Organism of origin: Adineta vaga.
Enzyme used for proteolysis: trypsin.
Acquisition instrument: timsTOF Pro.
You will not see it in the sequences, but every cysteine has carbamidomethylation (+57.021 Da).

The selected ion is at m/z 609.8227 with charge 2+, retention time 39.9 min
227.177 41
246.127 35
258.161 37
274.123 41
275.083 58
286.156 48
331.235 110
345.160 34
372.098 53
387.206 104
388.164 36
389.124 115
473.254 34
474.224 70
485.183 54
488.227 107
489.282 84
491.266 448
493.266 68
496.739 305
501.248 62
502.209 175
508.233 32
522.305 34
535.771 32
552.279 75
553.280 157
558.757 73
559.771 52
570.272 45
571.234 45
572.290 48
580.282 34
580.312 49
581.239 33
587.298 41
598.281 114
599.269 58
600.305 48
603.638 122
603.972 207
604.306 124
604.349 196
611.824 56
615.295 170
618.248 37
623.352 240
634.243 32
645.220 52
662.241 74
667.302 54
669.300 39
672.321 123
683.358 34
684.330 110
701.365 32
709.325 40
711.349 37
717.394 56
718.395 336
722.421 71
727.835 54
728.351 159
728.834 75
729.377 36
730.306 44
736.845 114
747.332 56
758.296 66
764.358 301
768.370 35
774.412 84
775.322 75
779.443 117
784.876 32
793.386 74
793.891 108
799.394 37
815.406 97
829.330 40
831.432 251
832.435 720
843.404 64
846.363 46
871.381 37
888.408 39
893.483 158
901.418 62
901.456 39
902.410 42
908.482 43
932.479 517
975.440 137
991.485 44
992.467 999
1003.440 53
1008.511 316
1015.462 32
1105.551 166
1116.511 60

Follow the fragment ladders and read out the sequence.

The precursor m/z of 609.8227 at charge 2+ translates to a neutral mass of 1217.631 Da.

y series, reading in from the C-terminus, initial value water plus a proton (19.018):
y(n) 331.235: +312.217 = possibly R + R
y(n) 491.266: +160.031 = C(+57.02)
y(n) 604.349: +113.083 = L/I
y(n) 718.395: +114.046 = N
y(n) 832.435: +114.040 = N
y(n) 992.467: +160.032 = C(+57.02)
y(n) 1105.551: +113.084 = L/I
Spacing between the final y ion and MH+: 113.09 = L/I

With a proton (1.007) as the starting point, the b ladder from the N-terminus reads:
b2 227.177: +226.170 = possibly L/I + L/I
b3 387.206: +160.029 = C(+57.02)
b4 501.248: +114.042 = N
b5 615.295: +114.047 = N
b7 888.408: +273.113 = a mass that would fit C(+57.02) + L/I, or S + W
The last b ion falls 312.22 short of MH+ minus water, which corresponds to possibly R + R

Partial sequence: LLCNNLC[312.217 Da]. L = Leu or Ile.

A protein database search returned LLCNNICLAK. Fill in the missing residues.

312.217 = LAK (calculated 312.216)
Whole peptide: calculated 1217.626 Da, measured 1217.631.

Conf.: near certain, 99%
Peak labels: b2+ 227.177, y3+ 331.235, internal-CLA 345.160, b3+ 387.206, internal-LCN 388.164, internal-CNN 389.124, y4-H2O+ 473.254, y8-NH3++ 488.227, y4+ 491.266, y8++ 496.739, b4+ 501.248, internal-LCNN 502.209, y9++ 553.280, a5+ 587.298, y5+ 604.349, b5+ 615.295, y6-NH3+ 701.365, b6-NH3+ 711.349, y6+ 718.395, y7-NH3+ 815.406, y7+ 832.435, b7-NH3+ 871.381, b7+ 888.408, y8-NH3+ 975.440, y8+ 992.467, y9+ 1105.551
Looks chimeric with: VWTGGLDNTVR (2+, m/z 609.32): b2+ 286.156, y4+ 489.282, y5+ 604.306, y6+ 717.394, y7+ 774.412, y8+ 831.432, b8+ 843.404, y9+ 932.479